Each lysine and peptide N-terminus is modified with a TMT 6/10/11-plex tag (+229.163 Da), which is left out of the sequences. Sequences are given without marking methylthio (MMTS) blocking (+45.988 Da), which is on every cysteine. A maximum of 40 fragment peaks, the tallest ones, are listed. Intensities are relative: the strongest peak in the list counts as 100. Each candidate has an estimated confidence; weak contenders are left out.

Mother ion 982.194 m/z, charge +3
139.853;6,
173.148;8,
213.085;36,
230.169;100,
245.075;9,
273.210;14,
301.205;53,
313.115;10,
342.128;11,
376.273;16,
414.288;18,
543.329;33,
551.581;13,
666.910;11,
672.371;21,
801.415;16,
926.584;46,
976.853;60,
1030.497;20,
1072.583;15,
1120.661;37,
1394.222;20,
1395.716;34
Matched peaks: tag ion at 230.169; a1 at 273.210; b1 at 301.205; int(PDE) at 342.128; y1 at 376.273; b2 at 414.288; b3 at 543.329; y8++ at 666.910; b4 at 672.371; b5 at 801.415; y16++ at 1072.583; y6 at 1120.661
ID: AIEEEGGNPDEIEVISEGNKK
Reliability: 90%
Theoretical neutral mass: 2943.5645 Da | Species: Rattus norvegicus | Measured neutral mass: 2943.560 Da | Residues the ladder does not order: G6-E13, V14-I15, S16-K20

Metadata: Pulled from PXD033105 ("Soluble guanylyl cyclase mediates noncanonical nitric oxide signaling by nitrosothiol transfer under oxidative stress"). The study's record names Mus musculus and Rattus norvegicus. Protein digestion was performed with trypsin. Instrument: Q Exactive HF.